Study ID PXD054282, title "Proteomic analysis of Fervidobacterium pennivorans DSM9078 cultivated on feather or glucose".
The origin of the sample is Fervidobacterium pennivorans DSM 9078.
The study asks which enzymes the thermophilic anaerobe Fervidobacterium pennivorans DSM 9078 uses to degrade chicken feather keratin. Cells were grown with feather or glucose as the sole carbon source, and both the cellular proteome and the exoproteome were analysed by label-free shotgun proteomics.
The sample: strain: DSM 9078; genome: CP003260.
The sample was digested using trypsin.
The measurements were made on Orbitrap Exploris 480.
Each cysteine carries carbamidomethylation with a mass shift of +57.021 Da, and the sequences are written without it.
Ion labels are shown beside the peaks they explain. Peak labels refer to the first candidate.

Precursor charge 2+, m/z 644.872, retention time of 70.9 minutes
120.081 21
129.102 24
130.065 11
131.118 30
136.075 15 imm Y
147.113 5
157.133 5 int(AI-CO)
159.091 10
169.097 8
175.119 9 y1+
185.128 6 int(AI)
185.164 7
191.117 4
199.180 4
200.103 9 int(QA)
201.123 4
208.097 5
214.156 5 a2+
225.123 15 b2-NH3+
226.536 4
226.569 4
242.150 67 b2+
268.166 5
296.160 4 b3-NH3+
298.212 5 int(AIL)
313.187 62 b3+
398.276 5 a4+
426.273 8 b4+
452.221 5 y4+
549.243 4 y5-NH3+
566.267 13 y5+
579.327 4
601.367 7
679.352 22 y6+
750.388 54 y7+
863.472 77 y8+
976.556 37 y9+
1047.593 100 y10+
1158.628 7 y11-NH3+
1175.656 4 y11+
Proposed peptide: IQAILALNYGGR, probability 0.75 or IQAIIALNYGGR, probability 0.25
The I/L forms fit the peaks equally well.